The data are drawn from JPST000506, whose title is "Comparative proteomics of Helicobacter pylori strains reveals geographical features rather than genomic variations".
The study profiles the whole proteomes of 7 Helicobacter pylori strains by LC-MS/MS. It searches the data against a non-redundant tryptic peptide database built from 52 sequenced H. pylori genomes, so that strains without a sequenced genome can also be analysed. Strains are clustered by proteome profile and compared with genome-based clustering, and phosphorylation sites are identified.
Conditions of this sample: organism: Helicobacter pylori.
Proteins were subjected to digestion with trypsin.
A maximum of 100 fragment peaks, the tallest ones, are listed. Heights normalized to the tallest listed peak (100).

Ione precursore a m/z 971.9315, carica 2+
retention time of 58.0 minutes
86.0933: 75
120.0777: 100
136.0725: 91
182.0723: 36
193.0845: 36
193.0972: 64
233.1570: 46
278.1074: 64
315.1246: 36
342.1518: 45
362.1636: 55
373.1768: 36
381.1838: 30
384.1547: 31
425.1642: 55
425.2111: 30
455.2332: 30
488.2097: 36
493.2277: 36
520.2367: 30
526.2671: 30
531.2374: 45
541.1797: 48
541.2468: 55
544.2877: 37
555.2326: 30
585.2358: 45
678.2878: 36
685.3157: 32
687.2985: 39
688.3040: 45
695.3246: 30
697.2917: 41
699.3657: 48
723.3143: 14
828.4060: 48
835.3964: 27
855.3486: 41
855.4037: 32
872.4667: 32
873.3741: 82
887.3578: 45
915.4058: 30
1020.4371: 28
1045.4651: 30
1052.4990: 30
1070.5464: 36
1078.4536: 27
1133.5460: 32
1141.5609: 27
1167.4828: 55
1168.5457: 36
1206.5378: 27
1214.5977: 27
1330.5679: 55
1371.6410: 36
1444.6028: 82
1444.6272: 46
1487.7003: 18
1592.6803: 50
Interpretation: DKEDAQDAFFYNFLGY (prob. 99%)
Mods: none
Formula: C91H119N19O29
Error: +3.3 ppm
Share of listed intensity explained: 23%
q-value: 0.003
Observed mass: 1941.848 Da
Termini: one end was not made by the enzyme
Peaks accounted for: 373.1768: b3, 488.2097: b4, 541.2468: b5-H2O, 687.2985: b6, 855.3486: b8-H2O, 873.3741: b8, 1020.4371: b9, 1070.5464: y8, 1141.5609: y9, 1167.4828: b10, 1330.5679: b11, 1444.6028: b12